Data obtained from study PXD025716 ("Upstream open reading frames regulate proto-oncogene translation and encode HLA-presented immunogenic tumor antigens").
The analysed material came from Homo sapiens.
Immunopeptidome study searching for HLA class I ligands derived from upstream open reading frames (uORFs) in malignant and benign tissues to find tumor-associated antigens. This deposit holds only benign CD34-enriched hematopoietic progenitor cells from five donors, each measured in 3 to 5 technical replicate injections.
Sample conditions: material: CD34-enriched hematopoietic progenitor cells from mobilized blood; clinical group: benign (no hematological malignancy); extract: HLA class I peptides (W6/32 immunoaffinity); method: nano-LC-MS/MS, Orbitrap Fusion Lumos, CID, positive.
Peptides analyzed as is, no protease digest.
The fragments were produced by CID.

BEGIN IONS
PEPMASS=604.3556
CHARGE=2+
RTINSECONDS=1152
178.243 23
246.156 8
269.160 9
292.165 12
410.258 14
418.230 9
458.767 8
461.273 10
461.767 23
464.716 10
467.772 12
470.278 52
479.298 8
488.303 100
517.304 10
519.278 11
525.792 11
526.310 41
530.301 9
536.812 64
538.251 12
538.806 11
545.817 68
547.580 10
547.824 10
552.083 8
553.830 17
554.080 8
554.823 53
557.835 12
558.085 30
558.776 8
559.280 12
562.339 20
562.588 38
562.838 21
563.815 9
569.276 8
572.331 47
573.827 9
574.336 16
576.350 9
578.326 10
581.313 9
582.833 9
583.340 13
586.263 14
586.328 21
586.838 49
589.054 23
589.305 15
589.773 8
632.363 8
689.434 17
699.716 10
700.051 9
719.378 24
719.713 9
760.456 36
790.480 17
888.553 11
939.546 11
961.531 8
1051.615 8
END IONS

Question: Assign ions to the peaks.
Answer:
292.165,a3
418.230,y4
479.298,b9-H2O++
488.303,b9++
517.304,y9-H2O++
519.278,y5
526.310,y9++
536.812,b10-H2O++
545.817,b10++
576.350,b5
632.363,y6
689.434,b6
760.456,y7
790.480,b7
888.553,y8
1051.615,y9

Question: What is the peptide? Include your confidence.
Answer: GVYKKLTGKDV, 0.99

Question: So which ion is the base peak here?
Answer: Identity of m/z 488.303: b9++ - the first 9 residues (GVYKKLTGK), charge 2+.

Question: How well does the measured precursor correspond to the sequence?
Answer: The m/z calculates to 604.3559, so the error is -0.5 ppm.

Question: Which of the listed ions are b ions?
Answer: b5, b6, b7, b9 and b10.

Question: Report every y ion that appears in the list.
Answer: y4, y5, y6, y7, y8 and y9.